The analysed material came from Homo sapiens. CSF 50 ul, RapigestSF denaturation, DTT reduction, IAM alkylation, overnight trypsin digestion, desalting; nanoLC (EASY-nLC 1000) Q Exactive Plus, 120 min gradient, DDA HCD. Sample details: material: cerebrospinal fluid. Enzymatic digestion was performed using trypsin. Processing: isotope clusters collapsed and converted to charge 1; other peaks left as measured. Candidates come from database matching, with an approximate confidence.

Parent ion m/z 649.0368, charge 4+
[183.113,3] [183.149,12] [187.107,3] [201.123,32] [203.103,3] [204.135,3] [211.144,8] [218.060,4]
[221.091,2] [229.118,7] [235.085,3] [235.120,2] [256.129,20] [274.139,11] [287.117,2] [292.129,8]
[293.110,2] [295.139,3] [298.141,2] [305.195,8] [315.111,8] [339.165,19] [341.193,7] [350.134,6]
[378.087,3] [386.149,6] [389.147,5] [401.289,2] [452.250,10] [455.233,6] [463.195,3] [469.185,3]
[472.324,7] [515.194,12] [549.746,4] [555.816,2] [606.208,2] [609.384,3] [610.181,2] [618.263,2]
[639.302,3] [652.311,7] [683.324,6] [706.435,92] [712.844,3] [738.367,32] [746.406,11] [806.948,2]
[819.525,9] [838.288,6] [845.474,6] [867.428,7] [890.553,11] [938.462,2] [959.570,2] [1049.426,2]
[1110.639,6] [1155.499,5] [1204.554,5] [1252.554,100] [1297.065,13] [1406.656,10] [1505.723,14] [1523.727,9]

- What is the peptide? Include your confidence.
  DLC(cam)GC(cam)YSVSSVLPGC(cam)AEPWNHGK (confident, 99%)

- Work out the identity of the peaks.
  187.107 = y_2-17; 201.123 = a_2; 204.135 = y_2; 229.118 = b_2; 256.129 = int SVS-18; 274.139 = int SVS; 298.141 = int AEP; 315.111 = int PGC(cam); 341.193 = y_3; 378.087 = int C(cam)GC(cam); 386.149 = int PGC(cam)A; 389.147 = b_3; 455.233 = y_4; 515.194 = int PGC(cam)AE; 549.746 = y_9^2; 606.208 = b_5; 618.263 = y_11-17^2; 683.324 = y_12^2; 738.367 = y_6; 838.288 = b_7-18; 867.428 = y_7; 938.462 = y_8; 1155.499 = y_10; 1252.554 = y_11; 1297.065 = precursor^2

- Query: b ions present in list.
  b2, b3 and b5.